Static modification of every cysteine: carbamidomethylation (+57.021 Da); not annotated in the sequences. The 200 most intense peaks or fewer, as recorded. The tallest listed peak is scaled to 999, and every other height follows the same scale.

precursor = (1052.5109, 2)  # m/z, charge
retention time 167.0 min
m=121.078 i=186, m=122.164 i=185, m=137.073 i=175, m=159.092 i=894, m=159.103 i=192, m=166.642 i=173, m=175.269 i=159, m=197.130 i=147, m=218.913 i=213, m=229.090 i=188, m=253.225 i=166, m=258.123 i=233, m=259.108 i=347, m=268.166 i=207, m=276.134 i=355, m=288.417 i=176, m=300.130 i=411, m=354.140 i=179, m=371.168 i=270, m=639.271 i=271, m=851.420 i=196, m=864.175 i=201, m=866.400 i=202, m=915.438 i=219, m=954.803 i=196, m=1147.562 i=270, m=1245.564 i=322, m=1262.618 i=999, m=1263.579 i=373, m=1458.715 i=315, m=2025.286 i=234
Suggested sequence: GPLENLSDHLADPVANNAWA
Est. probability: 0.90
Formula: C92H138N26O31; Monoisotopic mass: 2103.0021 Da; Mass error: +2.4 ppm; Explained intensity: 53%; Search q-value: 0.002; Protein: Chlorophyll a-b binding protein, chloroplastic (LOC112290542, A9S6S7); Species: Physcomitrium patens; Peptide ends: one end was not made by the enzyme
Explained peaks: y2 = 276.13 | b3 = 268.17 | b11 = 1147.56 | b12 = 1262.62 | b14 = 1458.72 | y2-H2O = 258.12 | b2-H2O = 137.07 | b12-NH3 = 1245.56 | PV internal = 197.13 | ANN internal = 300.13 | ANNA internal = 371.17 | Imm-W = 159.09

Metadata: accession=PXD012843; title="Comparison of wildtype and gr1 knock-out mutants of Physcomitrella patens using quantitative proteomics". organism=Physcomitrium patens. Sample conditions: material: protonema; treatment: high light; time: 1 h; mixed genotypes: wild type background (plastid roGFP2 sensor line) and gr1 knockout. The digestion used trypsin. The fragmentation method was HCD, and the measurements were made on Q Exactive.